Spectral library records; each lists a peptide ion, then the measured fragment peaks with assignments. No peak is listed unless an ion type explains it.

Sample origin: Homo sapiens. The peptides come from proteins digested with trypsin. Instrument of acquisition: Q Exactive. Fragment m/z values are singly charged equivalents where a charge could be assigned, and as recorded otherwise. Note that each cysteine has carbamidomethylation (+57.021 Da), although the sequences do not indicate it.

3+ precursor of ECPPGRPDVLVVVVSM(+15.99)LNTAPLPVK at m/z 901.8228
'129.103': 22 "y1-H2O+"; '130.087': 22 "y1-NH3+"; '147.114': 38 "y1+"; '290.082': 25 "b2+"; '343.236': 100 "y3+"
'553.376': 45 "y5+"; '624.412': 14 "y6+"; '660.352': 23 "b12++"; '839.504': 17 "y8+"; '952.589': 16 "y9+"
'1121.544': 50 "b10+"; '1186.656': 10 "y11+"; '1220.617': 72 "b11+"; '1319.686': 16 "b12+"
Match probability: 99%

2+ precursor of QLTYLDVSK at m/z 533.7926
'129.103': 58 "y1-H2O+"; '130.087': 27 "y1-NH3+"; '136.077': 100 "imm Y"; '147.114': 38 "y1+"; '187.109': 13 "internal VS"
'187.144': 5 "internal LT-CO"; '197.130': 39 "internal LT-H2O"; '201.126': 8 "internal LD-CO"; '214.156': 29 "a2+"; '215.139': 6 "internal LT"
'216.136': 12 "y2-H2O+"; '224.141': 12 "b2-H2O+"; '225.124': 8 "b2-NH3+"; '229.119': 8 "internal LD"; '234.147': 50 "y2+"
'237.125': 31 "internal TY-CO"; '265.120': 22 "internal TY"; '325.190': 7 "b3-H2O+"; '326.171': 10 "b3-NH3+"; '333.216': 19 "y3+"
'392.184': 15 "internal YLD"; '448.244': 24 "y4+"; '488.257': 20 "b4-H2O+"; '493.233': 15 "internal TYLD"; '561.329': 31 "y5+"
'716.366': 31 "b6-H2O+"; '724.393': 18 "y6+"; '825.436': 15 "y7+"
Match probability: 99%

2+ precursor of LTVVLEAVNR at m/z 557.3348
'175.120': 74 "y1+"; '187.145': 23 "a2+"; '197.130': 43 "b2-H2O+"; '215.141': 29 "b2+"; '296.199': 36 "b3-H2O+"
'459.271': 37 "y4+"; '588.315': 49 "y5+"; '684.378': 26 "y6-NH3+"; '701.401': 100 "y6+"; '800.468': 81 "y7+"
'899.540': 48 "y8+"
Match probability: 99%